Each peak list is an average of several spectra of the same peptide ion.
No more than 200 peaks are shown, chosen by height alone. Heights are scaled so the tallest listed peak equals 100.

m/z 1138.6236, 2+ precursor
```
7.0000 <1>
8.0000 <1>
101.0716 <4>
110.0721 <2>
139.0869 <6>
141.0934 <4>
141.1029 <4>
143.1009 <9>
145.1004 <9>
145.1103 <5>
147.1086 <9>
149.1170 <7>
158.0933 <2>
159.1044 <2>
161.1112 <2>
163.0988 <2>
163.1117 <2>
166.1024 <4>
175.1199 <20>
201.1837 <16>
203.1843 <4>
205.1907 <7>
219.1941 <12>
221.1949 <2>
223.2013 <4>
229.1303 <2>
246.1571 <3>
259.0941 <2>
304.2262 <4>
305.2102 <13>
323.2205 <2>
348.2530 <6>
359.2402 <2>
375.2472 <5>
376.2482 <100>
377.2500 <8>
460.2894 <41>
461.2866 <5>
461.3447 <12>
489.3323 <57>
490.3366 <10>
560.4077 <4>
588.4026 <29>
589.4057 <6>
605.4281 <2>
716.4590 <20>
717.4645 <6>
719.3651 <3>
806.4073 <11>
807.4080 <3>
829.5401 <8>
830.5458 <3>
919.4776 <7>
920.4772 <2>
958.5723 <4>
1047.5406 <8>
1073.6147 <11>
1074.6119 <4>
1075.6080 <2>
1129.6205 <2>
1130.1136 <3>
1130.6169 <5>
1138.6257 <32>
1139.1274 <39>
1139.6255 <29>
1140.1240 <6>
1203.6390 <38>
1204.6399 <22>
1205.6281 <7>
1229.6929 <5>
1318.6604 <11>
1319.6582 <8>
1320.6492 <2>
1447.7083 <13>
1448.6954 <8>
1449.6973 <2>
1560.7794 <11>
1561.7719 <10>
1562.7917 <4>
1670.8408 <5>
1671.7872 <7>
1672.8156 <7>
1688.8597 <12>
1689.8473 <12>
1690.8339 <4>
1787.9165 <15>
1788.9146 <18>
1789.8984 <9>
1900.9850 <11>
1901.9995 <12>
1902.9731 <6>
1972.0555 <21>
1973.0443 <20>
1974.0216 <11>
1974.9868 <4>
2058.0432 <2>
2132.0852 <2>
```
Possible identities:
- [iTRAQ8plex]-AIVQLEDGVQISSGDTLAR	99%
Calculated mass: 2275.2326 Da
Explained intensity: 81%
Protein's organism: Escherichia coli
Order not fixed by the main ion series: G8-V9, S13-D15
Labelled peaks: {"101.0716": "Imm-Q", "158.0933": "y1-17", "175.1199": "y1", "229.1303": "y2-17", "246.1571": "y2", "305.2102": "intact tag", "348.2530": "a1", "359.2402": "y3", "376.2482": "b1", "377.2500": "b1 iso1", "460.2894": "y4", "461.2866": "y4 iso1", "461.3447": "a2", "489.3323": "b2", "490.3366": "b2 iso1", "560.4077": "a3", "588.4026": "b3", "589.4057": "b3 iso1", "716.4590": "b4", "717.4645": "b4 iso1", "719.3651": "y7", "806.4073": "y8", "807.4080": "y8 iso1", "829.5401": "b5", "830.5458": "b5 iso1", "919.4776": "y9", "920.4772": "y9 iso1", "958.5723": "b6", "1047.5406": "y10", "1073.6147": "b7", "1074.6119": "b7 iso1", "1075.6080": "b7 iso2", "1129.6205": "p-18^2", "1130.1136": "p-17^2", "1130.6169": "p-17^2 iso1", "1138.6257": "p^2", "1139.1274": "p^2 iso1", "1139.6255": "p^2 iso2", "1140.1240": "p^2 iso3", "1203.6390": "y12", "1204.6399": "y12 iso1", "1205.6281": "y12 iso2", "1229.6929": "b9", "1318.6604": "y13", "1319.6582": "y13 iso1", "1320.6492": "y13 iso2", "1447.7083": "y14", "1448.6954": "y14 iso1", "1449.6973": "y14 iso2", "1560.7794": "y15", "1561.7719": "y15 iso1", "1562.7917": "y15 iso2", "1670.8408": "y16-18", "1671.7872": "y16-17", "1672.8156": "y16-17 iso1", "1688.8597": "y16", "1689.8473": "y16 iso1", "1690.8339": "y16 iso2", "1787.9165": "y17", "1788.9146": "y17 iso1", "1789.8984": "y17 iso2", "1900.9850": "y18", "1901.9995": "y18 iso1", "1902.9731": "y18 iso2"}

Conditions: Sample source (organism): Escherichia coli. The fragmentation method was HCD.